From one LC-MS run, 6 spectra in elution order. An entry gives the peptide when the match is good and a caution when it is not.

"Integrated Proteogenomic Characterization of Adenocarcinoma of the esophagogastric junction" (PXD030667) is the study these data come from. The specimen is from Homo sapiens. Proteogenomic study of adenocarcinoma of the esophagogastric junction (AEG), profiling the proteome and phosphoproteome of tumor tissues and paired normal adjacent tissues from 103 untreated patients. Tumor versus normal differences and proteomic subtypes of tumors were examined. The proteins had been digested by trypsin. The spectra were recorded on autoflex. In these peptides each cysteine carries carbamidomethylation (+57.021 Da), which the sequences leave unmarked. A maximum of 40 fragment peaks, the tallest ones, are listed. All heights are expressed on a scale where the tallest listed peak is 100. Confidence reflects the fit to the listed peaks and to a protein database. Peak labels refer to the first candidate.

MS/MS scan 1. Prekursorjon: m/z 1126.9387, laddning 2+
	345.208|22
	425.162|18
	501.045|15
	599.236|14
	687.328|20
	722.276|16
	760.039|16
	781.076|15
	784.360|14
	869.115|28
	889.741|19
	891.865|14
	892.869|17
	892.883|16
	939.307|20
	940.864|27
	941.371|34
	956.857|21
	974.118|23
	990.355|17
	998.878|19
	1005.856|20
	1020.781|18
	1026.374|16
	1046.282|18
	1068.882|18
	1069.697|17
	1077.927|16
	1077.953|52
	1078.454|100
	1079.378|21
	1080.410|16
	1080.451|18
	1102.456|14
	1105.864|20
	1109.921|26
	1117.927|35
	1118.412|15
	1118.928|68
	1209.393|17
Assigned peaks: [(345.21, "y3"), (940.86, "y17++"), (599.24, "b6"), (1077.95, "precursor-H3PO4++"), (1117.93, "precursor-H2O++"), (1118.41, "precursor-NH3++"), (941.37, "y17++ iso1"), (1078.45, "precursor-H3PO4++ iso1")]
Best hit: NGSNPETTTSGGCHS[Phospho]PEDTPK
ID confidence: low, 50%

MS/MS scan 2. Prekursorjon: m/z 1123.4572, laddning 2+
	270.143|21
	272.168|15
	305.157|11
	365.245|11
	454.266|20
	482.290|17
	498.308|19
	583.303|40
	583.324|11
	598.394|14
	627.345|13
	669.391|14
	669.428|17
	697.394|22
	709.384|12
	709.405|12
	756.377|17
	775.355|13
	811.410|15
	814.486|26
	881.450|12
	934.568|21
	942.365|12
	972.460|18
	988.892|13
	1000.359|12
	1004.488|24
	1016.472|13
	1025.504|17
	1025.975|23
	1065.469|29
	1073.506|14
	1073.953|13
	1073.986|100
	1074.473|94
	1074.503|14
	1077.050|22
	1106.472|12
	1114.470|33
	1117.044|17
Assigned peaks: [(498.31, "y4"), (627.35, "y5"), (756.38, "y6"), (972.46, "y8"), (988.89, "y16++"), (270.14, "b3"), (454.27, "b5"), (583.30, "b6"), (811.41, "b8"), (1074.47, "precursor-H3PO4++")]
Best hit: APTLAELDS[Phospho]S[Phospho]ESEEETLHK
ID confidence: moderate, 80%

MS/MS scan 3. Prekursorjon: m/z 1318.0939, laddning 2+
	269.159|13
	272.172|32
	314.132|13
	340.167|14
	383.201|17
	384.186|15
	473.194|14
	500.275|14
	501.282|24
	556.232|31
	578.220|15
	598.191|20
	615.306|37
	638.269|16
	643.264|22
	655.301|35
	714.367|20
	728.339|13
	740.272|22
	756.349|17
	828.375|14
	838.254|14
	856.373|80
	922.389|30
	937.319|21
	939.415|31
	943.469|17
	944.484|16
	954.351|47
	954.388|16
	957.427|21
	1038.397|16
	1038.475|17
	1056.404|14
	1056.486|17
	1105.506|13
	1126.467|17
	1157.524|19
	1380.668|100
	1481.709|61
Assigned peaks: [(272.17, "y2"), (500.28, "y4"), (615.31, "y5"), (714.37, "y6"), (943.47, "y8"), (1380.67, "y13"), (1481.71, "y14"), (954.35, "b9"), (383.20, "y3-H2O"), (384.19, "b4-H3PO4"), (556.23, "b6-H3PO4"), (643.26, "b7-H3PO4"), (838.25, "b8-NH3"), (856.37, "b9-H3PO4"), (937.32, "b9-NH3"), (957.43, "b10-H3PO4"), (1038.40, "b10-NH3"), (1056.49, "b11-H3PO4"), (1157.52, "b12-H3PO4")]
Best hit: S[Phospho]NSIDGSNVTVTPGPGEQTVDVEPR
ID confidence: moderate, 80%
Also possible: SNSIDGS[Phospho]NVTVTPGPGEQTVDVEPR, very low, 10%; SNS[Phospho]IDGSNVTVTPGPGEQTVDVEPR, very low, 10%
The site of the modification is ambiguous.

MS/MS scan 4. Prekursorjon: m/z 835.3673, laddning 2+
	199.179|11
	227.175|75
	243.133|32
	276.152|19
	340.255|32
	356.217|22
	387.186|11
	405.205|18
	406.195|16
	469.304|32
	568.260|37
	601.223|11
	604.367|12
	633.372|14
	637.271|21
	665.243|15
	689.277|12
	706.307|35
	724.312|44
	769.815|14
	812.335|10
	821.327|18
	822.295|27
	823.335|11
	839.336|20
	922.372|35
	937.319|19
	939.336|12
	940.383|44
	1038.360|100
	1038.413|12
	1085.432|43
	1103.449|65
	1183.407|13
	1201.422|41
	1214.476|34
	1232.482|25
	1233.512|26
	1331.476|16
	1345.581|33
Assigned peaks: [(276.15, "y2"), (405.21, "y3"), (568.26, "y4"), (822.30, "y6"), (937.32, "y7"), (1038.36, "y8"), (1201.42, "y9"), (601.22, "y9++"), (227.18, "b2"), (340.26, "b3"), (469.30, "b4"), (387.19, "y3-H2O"), (637.27, "y5-H3PO4"), (724.31, "y6-H3PO4"), (839.34, "y7-H3PO4"), (940.38, "y8-H3PO4"), (1103.45, "y9-H3PO4"), (1183.41, "y9-H2O"), (1232.48, "y10-H3PO4"), (1345.58, "y11-H3PO4"), (769.82, "y12-H2O++"), (199.18, "a2"), (243.13, "int. LE"), (356.22, "int. LLE"), (406.20, "int. LEY")]
Best hit: LLLEYTDSS[Phospho]YEEK
ID confidence: moderate, 75%
Also possible: LLLEYTDS[Phospho]SYEEK, very low, 20%
The site of the modification is ambiguous.

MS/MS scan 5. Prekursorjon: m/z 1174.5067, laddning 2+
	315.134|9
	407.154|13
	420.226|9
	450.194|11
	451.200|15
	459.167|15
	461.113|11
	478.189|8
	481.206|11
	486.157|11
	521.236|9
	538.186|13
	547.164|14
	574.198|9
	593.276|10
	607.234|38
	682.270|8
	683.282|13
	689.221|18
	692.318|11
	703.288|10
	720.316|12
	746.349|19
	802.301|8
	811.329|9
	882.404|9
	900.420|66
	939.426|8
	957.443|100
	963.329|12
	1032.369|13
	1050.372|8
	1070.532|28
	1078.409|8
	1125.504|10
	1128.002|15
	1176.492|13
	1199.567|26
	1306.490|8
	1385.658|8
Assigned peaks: [(420.23, "y4"), (746.35, "y8"), (900.42, "y10"), (957.44, "y11"), (1070.53, "y12"), (1199.57, "y13"), (1385.66, "y15"), (315.13, "b3"), (478.19, "b4"), (607.23, "b5"), (720.32, "b6"), (1050.37, "b8"), (882.40, "y10-H2O"), (939.43, "y11-H2O"), (703.29, "b6-NH3"), (1032.37, "b8-H2O"), (450.19, "a4"), (692.32, "a6"), (1125.50, "precursor-H3PO4++"), (407.15, "int. ENY")]
Best hit: AENYELY[Phospho]SVELGPGPGGDMAAK
ID confidence: very high, 98%
Monoisotopic mass: 2347.0079 Da
Explained intensity: 64%
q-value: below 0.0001

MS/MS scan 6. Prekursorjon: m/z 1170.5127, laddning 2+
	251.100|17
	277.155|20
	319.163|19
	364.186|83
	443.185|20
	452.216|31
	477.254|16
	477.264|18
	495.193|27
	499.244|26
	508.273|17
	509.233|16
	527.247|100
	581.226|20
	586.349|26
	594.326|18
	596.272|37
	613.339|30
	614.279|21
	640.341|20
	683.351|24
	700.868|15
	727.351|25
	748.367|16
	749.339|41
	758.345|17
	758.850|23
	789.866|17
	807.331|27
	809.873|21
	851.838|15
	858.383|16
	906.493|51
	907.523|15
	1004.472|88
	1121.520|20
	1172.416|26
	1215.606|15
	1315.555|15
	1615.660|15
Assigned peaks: [(586.35, "y5"), (1004.47, "y9"), (807.33, "y15++"), (251.10, "b2"), (364.19, "b3"), (527.25, "b4"), (640.34, "b5"), (727.35, "b6"), (906.49, "y9-H3PO4"), (758.35, "y15-H3PO4++"), (858.38, "y17-H3PO4++"), (509.23, "b4-H2O"), (1121.52, "precursor-H3PO4++"), (277.16, "int. YL"), (443.19, "int. PSGNS"), (477.26, "int. LYLS"), (758.85, "y15-H3PO4++ iso1")]
Best hit: SYLYLSPSGNSS[Phospho]PPGS[Phospho]PTLQK
ID confidence: low, 50%
Also possible: SYLYLSPS[Phospho]GNSSPPGS[Phospho]PTLQK, very low, 25%; SYLYLSPSGNS[Phospho]SPPGS[Phospho]PTLQK, very low, 10%
The site of the modification is ambiguous.